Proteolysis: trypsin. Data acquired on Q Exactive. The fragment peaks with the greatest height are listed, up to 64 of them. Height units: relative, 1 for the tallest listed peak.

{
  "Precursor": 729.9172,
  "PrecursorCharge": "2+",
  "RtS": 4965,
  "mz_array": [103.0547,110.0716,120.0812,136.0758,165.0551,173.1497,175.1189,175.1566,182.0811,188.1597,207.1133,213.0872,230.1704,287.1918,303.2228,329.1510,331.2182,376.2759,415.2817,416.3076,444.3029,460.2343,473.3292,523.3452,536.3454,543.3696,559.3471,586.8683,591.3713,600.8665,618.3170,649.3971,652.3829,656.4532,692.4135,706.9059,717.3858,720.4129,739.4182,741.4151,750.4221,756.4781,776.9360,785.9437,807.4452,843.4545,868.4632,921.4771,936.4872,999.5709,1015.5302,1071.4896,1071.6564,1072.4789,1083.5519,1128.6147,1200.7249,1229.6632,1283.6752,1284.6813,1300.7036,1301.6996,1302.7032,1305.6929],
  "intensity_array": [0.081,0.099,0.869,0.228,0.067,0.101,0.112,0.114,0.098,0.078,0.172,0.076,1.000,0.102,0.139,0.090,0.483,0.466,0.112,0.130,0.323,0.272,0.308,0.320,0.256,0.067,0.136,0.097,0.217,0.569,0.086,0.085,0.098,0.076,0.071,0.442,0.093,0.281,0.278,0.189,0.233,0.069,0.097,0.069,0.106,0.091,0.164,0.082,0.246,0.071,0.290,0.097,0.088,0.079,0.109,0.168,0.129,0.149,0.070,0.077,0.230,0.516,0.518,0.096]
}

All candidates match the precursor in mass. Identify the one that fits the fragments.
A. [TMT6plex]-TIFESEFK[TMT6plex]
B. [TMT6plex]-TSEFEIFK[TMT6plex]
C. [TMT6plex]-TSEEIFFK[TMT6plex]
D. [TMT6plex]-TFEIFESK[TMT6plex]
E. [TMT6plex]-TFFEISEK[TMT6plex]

A
Matched b and y ions: 14 for A, 6 for B, 6 for C, 6 for D and 4 for E.

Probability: 99%
Ions assigned:
* 376.2759 = y1
* 523.3452 = y2
* 652.3829 = y3
* 739.4182 = y4
* 868.4632 = y5
* 1015.5302 = y6
* 1128.6147 = y7
* 331.2182 = b1
* 444.3029 = b2
* 591.3713 = b3
* 720.4129 = b4
* 807.4452 = b5
* 936.4872 = b6
* 1083.5519 = b7
* 303.2228 = a1
* 416.3076 = a2
* 692.4135 = a4
* 120.0812 = immonium F
* 230.1704 = tag ion